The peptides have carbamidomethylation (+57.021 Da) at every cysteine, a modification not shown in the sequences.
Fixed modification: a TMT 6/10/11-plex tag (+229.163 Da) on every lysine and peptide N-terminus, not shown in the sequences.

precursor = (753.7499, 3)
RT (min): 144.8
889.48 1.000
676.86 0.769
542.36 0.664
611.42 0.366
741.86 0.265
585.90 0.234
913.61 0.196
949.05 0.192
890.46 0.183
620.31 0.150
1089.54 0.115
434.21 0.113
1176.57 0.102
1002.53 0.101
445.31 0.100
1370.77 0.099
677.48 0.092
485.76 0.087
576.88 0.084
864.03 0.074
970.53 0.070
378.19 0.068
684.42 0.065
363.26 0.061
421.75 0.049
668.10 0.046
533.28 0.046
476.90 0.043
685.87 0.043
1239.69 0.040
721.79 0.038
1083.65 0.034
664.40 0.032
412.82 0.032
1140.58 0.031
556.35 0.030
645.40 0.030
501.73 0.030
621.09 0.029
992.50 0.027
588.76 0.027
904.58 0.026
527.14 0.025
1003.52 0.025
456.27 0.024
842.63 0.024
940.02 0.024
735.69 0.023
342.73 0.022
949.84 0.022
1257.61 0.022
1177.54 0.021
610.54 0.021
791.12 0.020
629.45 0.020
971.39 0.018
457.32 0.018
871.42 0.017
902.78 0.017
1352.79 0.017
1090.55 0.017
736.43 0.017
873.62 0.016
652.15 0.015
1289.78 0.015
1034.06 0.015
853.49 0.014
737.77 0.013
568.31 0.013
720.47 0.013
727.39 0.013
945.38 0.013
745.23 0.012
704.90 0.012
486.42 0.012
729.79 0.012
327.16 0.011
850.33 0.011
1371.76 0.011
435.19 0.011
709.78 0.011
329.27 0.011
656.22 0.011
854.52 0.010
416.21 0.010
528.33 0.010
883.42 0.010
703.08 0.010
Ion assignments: {"363.26": "y3", "434.21": "y4", "533.28": "y5", "664.40": "y6", "889.48": "y8", "445.31": "y8²⁺", "1002.53": "y9", "501.73": "y9²⁺", "1089.54": "y10", "1176.57": "y11", "588.76": "y11²⁺", "645.40": "y12²⁺", "556.35": "b3", "684.42": "b4", "970.53": "b7", "485.76": "b7²⁺", "1083.65": "b8", "542.36": "b8²⁺", "585.90": "b9²⁺", "1257.61": "b10", "1370.77": "b11", "685.87": "b11²⁺", "864.03": "b14²⁺", "913.61": "b15²⁺", "949.05": "b16²⁺", "992.50": "b17²⁺", "576.88": "b9-H2O²⁺", "1239.69": "b10-H2O", "620.31": "b10-H2O²⁺", "676.86": "b11-H2O²⁺", "904.58": "b15-H2O²⁺", "940.02": "b16-H2O²⁺", "435.19": "y4 isotope", "890.46": "y8 isotope", "971.39": "b7 isotope", "1003.52": "y9 isotope", "1090.55": "y10 isotope", "1177.54": "y11 isotope", "1371.76": "b11 isotope"}
Shortlist:
1. VQVQASQLSSLPQMVASTR - 0.99
Formula: C93[13C]4H168N27[15N]O31S
Theoretical neutral mass: 2258.2256 Da
Share of listed intensity explained: 75%
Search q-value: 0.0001
Source protein: E1A-binding protein p400 (EP400, Q96L91)
Species: Homo sapiens
Observed mass: 2258.228 Da

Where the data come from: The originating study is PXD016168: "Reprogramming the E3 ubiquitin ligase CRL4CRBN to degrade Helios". Species: Homo sapiens. Sample conditions: run type: fraction series; strain: Jurkat; material: cells; health: T-cell acute lymphoblastic leukemia cell line; time: 4 hours; tmt channels: vehicle (DMSO) x3, ALV1 1 µM, ALV2 1 µM; fraction: 3. The sample was digested using trypsin. For these measurements the instrument was Orbitrap Fusion Lumos and fragmentation was done by CID. Fragment tolerance: 0.5 m/z.